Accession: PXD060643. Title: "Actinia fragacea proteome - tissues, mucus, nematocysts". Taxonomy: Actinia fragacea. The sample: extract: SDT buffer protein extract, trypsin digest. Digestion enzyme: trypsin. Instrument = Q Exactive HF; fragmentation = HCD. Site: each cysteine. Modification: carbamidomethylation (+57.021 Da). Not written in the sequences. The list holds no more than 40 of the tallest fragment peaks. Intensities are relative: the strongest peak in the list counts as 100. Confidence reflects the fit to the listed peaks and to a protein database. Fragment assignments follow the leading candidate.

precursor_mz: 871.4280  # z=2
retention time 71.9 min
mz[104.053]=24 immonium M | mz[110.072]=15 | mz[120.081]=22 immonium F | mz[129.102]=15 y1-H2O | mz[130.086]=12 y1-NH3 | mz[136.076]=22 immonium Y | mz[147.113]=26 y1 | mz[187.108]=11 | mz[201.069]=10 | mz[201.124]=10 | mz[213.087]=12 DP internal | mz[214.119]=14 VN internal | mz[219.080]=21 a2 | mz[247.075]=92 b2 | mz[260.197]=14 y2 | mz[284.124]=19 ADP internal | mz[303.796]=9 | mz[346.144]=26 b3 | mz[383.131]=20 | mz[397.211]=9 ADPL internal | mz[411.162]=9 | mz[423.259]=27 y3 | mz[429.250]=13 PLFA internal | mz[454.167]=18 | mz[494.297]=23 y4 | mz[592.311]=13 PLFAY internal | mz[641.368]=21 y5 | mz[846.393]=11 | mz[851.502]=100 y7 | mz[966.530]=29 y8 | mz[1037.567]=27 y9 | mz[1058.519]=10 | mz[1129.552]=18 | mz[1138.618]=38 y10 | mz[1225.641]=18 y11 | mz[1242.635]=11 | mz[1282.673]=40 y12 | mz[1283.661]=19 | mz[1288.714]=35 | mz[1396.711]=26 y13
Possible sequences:
* MDVNGSTADPLFAYLK (confidence 99%)
Modified residues: none; Formula: C78H120N18O25S; Intensity explained: 77%; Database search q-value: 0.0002; Precursor neutral mass: 1740.841 Da; Order taken from the database: M1-D2, P10-L11